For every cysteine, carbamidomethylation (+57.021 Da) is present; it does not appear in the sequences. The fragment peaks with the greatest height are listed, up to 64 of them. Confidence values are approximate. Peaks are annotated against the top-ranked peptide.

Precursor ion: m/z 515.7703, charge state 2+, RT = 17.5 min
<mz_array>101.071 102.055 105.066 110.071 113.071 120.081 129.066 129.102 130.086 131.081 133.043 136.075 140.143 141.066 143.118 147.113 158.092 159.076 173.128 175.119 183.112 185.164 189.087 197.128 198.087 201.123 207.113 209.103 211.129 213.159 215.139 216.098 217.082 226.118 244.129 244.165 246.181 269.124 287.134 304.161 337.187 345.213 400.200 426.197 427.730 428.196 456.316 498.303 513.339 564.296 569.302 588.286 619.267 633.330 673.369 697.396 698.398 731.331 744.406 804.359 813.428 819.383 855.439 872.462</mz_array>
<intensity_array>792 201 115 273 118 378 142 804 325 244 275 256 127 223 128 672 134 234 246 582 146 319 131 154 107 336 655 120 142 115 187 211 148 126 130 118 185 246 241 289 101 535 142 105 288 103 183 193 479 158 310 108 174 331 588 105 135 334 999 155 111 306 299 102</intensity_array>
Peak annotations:
* 101.07 = Imm-Q
* 129.10 = y1-H2O
* 130.09 = y1-NH3
* 131.08 = a2
* 133.04 = Imm-C(cam)
* 141.07 = b2-H2O
* 147.11 = y1
* 159.08 = b2
* 246.18 = y2
* 269.12 = b3-H2O
* 287.13 = b3
* 337.19 = y6²⁺
* 428.20 = internal CGPL
* 456.32 = y4
* 513.34 = y5
* 673.37 = y6
* 744.41 = y7
* 855.44 = y8-NH3
* 872.46 = y8
Assignment: ASQACGPLVK, 99%
Chemical formula: C43H75N13O14S | Calculated monoisotopic mass: 1029.5277 Da | Matched intensity: 42% | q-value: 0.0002 | Protein match: Dynein heavy chain, cytoplasmic (LOC116299720, A0A6P8I8B9) | Protein positions: 3379-3388

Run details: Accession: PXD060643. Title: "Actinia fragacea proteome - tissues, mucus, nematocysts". The sample is from Actinia fragacea. Sample conditions: material: nematocysts; extract: SDT buffer protein extract, trypsin digest. Enzymatic digestion was performed using trypsin. The experiment used Q Exactive HF as its mass spectrometer.